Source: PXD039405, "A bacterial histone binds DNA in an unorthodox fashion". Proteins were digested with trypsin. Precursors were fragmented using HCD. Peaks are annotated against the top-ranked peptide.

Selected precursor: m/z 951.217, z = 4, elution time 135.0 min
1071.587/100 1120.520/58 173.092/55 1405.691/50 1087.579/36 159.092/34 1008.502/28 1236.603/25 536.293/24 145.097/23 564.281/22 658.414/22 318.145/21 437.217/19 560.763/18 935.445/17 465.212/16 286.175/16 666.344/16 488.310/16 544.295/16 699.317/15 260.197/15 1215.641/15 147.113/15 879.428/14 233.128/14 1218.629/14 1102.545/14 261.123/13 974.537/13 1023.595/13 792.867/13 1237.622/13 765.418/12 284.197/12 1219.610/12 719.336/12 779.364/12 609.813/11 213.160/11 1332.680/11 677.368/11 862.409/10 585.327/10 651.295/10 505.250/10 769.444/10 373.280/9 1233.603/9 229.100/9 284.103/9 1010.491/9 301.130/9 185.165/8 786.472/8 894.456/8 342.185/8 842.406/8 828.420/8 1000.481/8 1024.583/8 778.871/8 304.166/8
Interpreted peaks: 145.097 = a2 | 147.113 = y1 | 159.092 = imm W | 173.092 = b2 | 185.165 = internal VI-CO | 213.160 = internal VI | 229.100 = internal PM | 233.128 = internal PY-CO | 260.197 = y2 | 261.123 = internal PY | 286.175 = b3 | 301.130 = internal WN | 304.166 = internal GFV | 318.145 = internal PYG | 342.185 = internal LPM | 373.280 = y3 | 465.212 = internal PYGF | 488.310 = y4 | 536.293 = y10 2+ | 564.281 = internal PYGFV | 609.813 = y11 2+ | 658.414 = y6 | 677.368 = internal PYGFVI | 769.444 = y7-NH3 | 786.472 = y7 | 935.445 = b18 2+ | 974.537 = y9 | 1071.587 = y10 | 1218.629 = y11 | 1332.680 = y12 | 1405.691 = b14
Peptide call: TALPMIQAAHDAGQPYGFVISDWNM[Oxidation]PGMQGIDLLK
Posterior probability: 75%
Close rivals: TALPMIQAAHDAGQPYGFVISDWNMPGM[Oxidation]QGIDLLK [15%]
The doubt is over which residue is modified.
Source protein: Response regulator (B9G79_09925, A0A1Z3N8R7)
Position in protein: 41-75
Species: Bdellovibrio bacteriovorus
Measured neutral mass: 3800.839 Da